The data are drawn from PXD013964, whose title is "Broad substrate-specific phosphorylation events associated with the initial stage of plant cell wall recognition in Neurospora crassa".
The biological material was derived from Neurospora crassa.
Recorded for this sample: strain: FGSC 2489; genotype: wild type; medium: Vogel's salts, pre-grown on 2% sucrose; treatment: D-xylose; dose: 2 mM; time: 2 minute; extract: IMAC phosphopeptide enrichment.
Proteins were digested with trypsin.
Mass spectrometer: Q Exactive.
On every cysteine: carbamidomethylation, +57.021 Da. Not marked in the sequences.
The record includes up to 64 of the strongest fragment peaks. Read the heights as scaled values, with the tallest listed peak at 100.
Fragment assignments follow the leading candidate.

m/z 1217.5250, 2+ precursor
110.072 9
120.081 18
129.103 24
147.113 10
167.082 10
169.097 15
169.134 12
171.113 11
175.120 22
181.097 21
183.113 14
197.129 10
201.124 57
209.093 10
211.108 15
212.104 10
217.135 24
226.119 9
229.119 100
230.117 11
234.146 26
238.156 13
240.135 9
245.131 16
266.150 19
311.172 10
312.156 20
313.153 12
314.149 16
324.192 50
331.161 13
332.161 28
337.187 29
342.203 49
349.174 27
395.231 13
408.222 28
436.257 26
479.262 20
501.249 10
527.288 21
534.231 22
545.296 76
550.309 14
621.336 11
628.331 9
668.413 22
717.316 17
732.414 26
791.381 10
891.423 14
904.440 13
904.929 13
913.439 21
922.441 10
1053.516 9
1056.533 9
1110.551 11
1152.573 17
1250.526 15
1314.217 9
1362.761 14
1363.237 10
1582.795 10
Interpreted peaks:
147.113	y(1) +K
234.146	y(2) +S
349.174	y(3) +D
545.296	y(5) +PV
229.119	b(2) +EV
342.203	b(3) +L
129.103	y(1)-H2O
331.161	y(3)-H2O
527.288	y(5)-H2O
628.331	y(6)-H3PO4
211.108	b(2)-H2O
324.192	b(3)-H2O
395.231	b(4)-H2O
201.124	a(2)
169.097	AP internal
169.134	PV-CO internal
197.129	PV internal
217.135	PF-CO internal
245.131	PF internal
312.156	PVD internal
314.149	PFS-H2O internal
332.161	PFS internal
110.072	H immonium
120.081	F immonium
Best hit: EVLAPFSMS(+79.97)HTNGRTT(+79.97)PVDSK (0.35) / EVLAPFSMSHT(+79.97)NGRTT(+79.97)PVDSK (0.25) / EVLAPFS(+79.97)MSHTNGRTT(+79.97)PVDSK (0.15)
These differ only in where the modification sits.
Measured neutral mass: 2433.035 Da